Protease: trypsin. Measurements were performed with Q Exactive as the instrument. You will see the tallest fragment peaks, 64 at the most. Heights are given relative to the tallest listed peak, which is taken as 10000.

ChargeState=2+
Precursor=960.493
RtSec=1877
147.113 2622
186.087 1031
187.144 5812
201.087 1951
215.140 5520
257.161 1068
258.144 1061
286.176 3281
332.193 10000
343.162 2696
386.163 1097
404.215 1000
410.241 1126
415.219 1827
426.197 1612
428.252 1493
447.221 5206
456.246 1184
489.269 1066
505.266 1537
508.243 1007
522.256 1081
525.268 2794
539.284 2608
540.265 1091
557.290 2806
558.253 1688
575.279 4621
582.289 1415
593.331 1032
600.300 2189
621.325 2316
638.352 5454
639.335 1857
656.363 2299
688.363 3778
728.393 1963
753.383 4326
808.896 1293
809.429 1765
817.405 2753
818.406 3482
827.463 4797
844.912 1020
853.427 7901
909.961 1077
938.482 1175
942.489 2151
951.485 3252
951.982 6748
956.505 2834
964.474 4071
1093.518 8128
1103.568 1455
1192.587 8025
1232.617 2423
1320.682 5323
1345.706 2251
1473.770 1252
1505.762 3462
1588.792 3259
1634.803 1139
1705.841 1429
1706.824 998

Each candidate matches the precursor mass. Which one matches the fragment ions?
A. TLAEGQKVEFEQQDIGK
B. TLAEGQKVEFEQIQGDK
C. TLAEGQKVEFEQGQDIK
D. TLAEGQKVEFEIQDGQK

Answer: D, TLAEGQKVEFEIQDGQK.

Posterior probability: 0.99
What each peak is:
- 147.113: y1
- 186.087: internal-GQ
- 187.144: a2
- 201.087: internal-AE
- 215.140: b2
- 257.161: y2-18
- 258.144: y2-17
- 286.176: b3
- 332.193: y3
- 386.163: internal-AEGQ
- 415.219: b4
- 447.221: y4
- 558.253: y5-17
- 575.279: y5
- 582.289: b6-18
- 600.300: b6
- 688.363: y6
- 728.393: b7
- 753.383: y13^2
- 808.896: y14-18^2
- 817.405: y7
- 827.463: b8
- 844.912: y15-17^2
- 853.427: y15^2
- 909.961: y16^2
- 951.485: precursor-18^2
- 951.982: precursor-17^2
- 956.505: b9
- 964.474: y8
- 1093.518: y9
- 1103.568: b10
- 1192.587: y10
- 1232.617: b11
- 1320.682: y11
- 1345.706: b12
- 1473.770: b13
- 1505.762: y13
- 1588.792: b14
- 1634.803: y14
- 1705.841: y15
- 1706.824: y15 M+1